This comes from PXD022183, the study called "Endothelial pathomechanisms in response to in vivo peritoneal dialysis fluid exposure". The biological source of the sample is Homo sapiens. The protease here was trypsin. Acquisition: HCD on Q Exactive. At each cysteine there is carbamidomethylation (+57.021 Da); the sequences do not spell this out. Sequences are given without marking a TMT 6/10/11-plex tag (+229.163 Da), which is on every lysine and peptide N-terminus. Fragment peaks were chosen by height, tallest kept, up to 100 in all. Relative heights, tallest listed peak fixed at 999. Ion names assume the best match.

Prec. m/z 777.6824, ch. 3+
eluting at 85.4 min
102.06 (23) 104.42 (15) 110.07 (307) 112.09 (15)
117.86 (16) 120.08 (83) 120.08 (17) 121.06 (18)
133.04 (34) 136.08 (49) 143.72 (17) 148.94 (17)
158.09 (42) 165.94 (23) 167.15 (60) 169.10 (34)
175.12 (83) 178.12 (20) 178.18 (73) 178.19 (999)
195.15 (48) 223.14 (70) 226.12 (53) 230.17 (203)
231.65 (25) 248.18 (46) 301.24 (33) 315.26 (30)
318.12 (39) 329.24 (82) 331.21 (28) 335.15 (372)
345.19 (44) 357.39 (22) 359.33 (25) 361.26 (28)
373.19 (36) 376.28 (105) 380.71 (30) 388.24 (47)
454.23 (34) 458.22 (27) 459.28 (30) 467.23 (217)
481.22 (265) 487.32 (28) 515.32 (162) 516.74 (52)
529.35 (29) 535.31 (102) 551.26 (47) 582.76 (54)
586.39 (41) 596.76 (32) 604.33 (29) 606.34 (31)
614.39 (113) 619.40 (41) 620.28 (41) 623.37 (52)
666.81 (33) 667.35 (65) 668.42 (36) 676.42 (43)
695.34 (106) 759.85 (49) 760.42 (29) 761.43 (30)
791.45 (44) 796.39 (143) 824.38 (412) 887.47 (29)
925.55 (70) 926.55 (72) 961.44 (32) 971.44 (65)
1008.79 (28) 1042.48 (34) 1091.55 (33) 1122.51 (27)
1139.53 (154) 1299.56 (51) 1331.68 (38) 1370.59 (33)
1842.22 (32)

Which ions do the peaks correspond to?
175.12 y1 +R; 335.15 y2 +C; 620.28 y5 +GLD; 971.44 y8 +GFF; 1042.48 y9 +A; 1139.53 y10 +P; 1299.56 y11 +C; 1370.59 y12 +A; 388.24 b2 +GT; 535.31 b3 +F; 695.34 b4 +C; 824.38 b5 +E; 961.44 b6 +H; 481.22 b6²⁺; 516.74 b7²⁺ +A; 596.76 b8²⁺ +C; 158.09 y1-NH3; 318.12 y2-NH3; 1122.51 y10-NH3; 667.35 a4; 796.39 a5; 226.12 int PAG; 373.19 int PAGF; 102.06 immonium E; 110.07 immonium H; 112.09 immonium R-NH3; 120.08 immonium F; 133.04 immonium C(cam); 230.17 cleaved tag

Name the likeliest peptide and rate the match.
GTFCEHACPAGFFGLDCR
Estimated confidence: confident

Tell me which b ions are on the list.
b2, b3, b4, b5, b6, b7 and b8.

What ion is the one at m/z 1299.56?
The signal at m/z 1299.56 corresponds to y11, namely the last 11 residues (CPAGFFGLDCR), charge 1+.

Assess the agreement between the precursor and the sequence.
The expected m/z is 777.6817, making the error +0.9 ppm.